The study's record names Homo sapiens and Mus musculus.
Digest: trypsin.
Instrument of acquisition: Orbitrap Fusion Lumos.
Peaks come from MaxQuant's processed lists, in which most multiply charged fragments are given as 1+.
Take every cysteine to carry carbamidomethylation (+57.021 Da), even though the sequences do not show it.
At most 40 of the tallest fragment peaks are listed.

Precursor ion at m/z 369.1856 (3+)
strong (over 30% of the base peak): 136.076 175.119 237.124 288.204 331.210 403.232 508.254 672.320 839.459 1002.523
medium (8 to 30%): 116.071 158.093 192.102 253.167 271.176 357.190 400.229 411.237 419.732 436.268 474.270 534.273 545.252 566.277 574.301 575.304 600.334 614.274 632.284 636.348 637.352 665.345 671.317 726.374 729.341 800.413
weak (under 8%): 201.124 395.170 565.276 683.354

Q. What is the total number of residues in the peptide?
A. Length: 9 residues.

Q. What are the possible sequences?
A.
1) LRCDSADLR [99%]

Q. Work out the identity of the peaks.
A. y1 175.119 | y2 288.204 | y3 403.232 | y1-NH3 158.093 | b4 545.252 | b2-NH3 253.167 | y2-NH3 271.176 | b5 632.284 | b5-H2O 614.274 | y4 474.270